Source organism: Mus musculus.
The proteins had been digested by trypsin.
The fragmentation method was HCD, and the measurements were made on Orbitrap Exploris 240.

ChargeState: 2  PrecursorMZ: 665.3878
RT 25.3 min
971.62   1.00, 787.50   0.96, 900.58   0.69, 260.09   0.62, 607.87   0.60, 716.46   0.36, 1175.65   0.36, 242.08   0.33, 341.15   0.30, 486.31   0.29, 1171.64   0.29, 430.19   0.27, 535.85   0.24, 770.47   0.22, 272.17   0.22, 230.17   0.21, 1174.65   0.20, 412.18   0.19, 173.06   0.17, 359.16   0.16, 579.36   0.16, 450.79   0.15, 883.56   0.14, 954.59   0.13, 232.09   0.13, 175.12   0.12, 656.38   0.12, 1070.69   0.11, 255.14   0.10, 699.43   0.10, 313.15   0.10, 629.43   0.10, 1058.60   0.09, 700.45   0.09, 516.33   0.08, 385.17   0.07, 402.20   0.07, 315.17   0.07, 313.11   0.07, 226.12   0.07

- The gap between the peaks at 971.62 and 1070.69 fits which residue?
  Gap: 99.07 | Match: valine (V) | Residue mass: 99.07

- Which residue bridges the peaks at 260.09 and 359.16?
  The gap is 99.07, which matches valine (V), residue mass 99.07.

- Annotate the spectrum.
  175.12  y1 +R
272.17  y2 +P
629.43  y3 +K[TMT6plex]
716.46  y4 +S
787.50  y5 +A
900.58  y6 +I
450.79  y6 2+
971.62  y7 +A
486.31  y7 2+
1070.69  y8 +V
535.85  y8 2+
579.36  y9 2+ +S
607.87  y10 2+ +G
173.06  b2 +DG
260.09  b3 +S
359.16  b4 +V
430.19  b5 +A
1058.60  b9
255.14  y2-NH3
699.43  y4-NH3
770.47  y5-NH3
883.56  y6-NH3
954.59  y7-NH3
242.08  b3-H2O
341.15  b4-H2O
412.18  b5-H2O
232.09  a3
402.20  a5
656.38  p-H2O 2+
315.17  GSVA internal
516.33  ASK[TMT6plex] internal
230.17  cleaved tag

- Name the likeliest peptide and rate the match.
  DGSVAIASK[TMT6plex]PR
Certainty: almost certain, 99%

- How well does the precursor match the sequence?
  The calculated m/z comes out at 665.3880, for an error of -0.3 ppm.

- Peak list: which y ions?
  y1, y2, y3, y4, y5, y6, y7, y8, y9 and y10.